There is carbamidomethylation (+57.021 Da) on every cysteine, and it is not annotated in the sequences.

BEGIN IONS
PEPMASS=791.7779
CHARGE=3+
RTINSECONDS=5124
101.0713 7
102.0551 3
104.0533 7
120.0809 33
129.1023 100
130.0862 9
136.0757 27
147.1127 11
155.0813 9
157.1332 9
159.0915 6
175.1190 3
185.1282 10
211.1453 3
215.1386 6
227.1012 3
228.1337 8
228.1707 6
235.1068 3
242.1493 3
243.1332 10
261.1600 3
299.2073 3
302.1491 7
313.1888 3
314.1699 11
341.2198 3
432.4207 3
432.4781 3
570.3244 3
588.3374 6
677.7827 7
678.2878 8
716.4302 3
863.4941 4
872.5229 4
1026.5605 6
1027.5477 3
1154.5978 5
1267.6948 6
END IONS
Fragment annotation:
147.1127: y1 +K
588.3374: y5
716.4302: y6 +K
863.4941: y7 +F
1026.5605: y8 +Y
1267.6948: y10 +LQ
228.1707: b2 +VK
299.2073: b3 +A
872.5229: b8
129.1023: y1-H2O
130.0862: y1-NH3
570.3244: y5-H2O
211.1453: b2-NH3
313.1888: internal-ALQ
314.1699: internal-ALE
101.0713: Imm-Q
102.0551: Imm-E
120.0809: Imm-F
136.0757: Imm-Y
What it could be:
* VKALEIFAYALQYFKEQALK (confidence 0.99)
Modifications: none; Theoretical neutral mass: 2372.3144 Da; Precursor mass error: -1.1 ppm; Bonds covered: 9 of 19; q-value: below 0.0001; Protein match: Heat shock 70 kDa protein 12A (Hspa12a, Q8K0U4); Precursor neutral mass: 2372.312 Da

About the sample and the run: The biological source of the sample is Mus musculus. Sample conditions: strain: C57BL/6J; material: hippocampus; time: 7 days after status epilepticus induction. The proteins were cleaved with trypsin. The peptides were measured on Q Exactive.